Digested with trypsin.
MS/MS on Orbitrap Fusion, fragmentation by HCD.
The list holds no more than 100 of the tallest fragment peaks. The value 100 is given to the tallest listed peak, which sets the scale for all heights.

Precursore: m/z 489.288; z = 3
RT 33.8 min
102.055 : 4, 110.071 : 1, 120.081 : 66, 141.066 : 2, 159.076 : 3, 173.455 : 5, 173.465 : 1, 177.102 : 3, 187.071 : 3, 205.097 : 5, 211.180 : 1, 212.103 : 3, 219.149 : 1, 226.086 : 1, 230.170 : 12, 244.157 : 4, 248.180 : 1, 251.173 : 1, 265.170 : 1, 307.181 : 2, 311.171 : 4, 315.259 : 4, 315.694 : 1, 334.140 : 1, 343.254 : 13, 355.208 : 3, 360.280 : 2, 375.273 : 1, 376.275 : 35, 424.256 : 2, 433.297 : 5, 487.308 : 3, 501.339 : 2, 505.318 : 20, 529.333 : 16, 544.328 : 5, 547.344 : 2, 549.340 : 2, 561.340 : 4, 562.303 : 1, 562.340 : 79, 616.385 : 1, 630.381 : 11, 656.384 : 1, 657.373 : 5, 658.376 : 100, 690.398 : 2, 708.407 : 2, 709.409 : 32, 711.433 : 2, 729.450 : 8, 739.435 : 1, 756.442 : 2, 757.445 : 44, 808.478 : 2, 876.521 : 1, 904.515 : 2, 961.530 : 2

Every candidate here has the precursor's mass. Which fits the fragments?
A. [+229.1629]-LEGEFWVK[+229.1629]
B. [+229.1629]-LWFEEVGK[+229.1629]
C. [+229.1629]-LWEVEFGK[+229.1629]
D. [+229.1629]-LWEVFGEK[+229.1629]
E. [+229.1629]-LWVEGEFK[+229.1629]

Answer: D
Counting the matched b and y ions gives 4 for A, 5 for B, 10 for C, 13 for D and 7 for E.

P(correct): 99%
Annotated peaks: imm E 102.06 | imm F 120.08 | internal GE-CO 159.08 | internal FG-CO 177.10 | internal GE 187.07 | internal FG 205.10 | whole tag 230.17 | y2-H2O(2+) 244.16 | a1 315.26 | internal FGE 334.14 | b1 343.25 | y4(2+) 355.21 | y1 376.28 | y2-H2O 487.31 | a2 501.34 | y2 505.32 | b2 529.33 | y3-H2O 544.33 | y7(2+) 562.30 | y3 562.34 | a3 630.38 | b3 658.38 | y4 709.41 | a4 729.45 | b4-H2O 739.44 | b4 757.45 | y5 808.48 | a5 876.52 | b5 904.52 | b6 961.53